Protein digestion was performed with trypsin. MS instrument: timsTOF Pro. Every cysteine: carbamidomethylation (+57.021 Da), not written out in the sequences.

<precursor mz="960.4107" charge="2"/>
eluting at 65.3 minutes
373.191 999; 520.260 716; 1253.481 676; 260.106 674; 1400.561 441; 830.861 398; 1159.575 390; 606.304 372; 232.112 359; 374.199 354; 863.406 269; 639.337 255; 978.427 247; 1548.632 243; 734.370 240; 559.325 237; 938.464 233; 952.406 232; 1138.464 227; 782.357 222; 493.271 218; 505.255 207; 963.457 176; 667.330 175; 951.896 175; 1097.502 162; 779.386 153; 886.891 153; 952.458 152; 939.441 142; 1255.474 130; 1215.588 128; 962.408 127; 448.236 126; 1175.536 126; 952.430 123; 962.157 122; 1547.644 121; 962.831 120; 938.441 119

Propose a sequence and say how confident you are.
{"CVLFFDCDEQTCVAR": "confident, 99%"}

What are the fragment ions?
mz,ion
232.112,a2
260.106,b2
373.191,b3
505.255,y4
520.260,b4
606.304,y5
639.337,a5
667.330,b5
734.370,y6
782.357,b6
830.861,y13 2+
863.406,y7
951.896,p-NH3 2+
978.427,y8
1138.464,y9
1253.481,y10
1400.561,y11

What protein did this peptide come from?
Mitochondrial inner membrane protease subunit (XAT740_LOCUS23196, A0A814VL70, Adineta ricciae), residues 598 to 612 (shared; other genes: 2).

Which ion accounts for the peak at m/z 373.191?
Assignment for m/z 373.191: b3, i.e. the first 3 residues (CVL), charge 1+.

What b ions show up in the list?
b2, b3, b4, b5 and b6.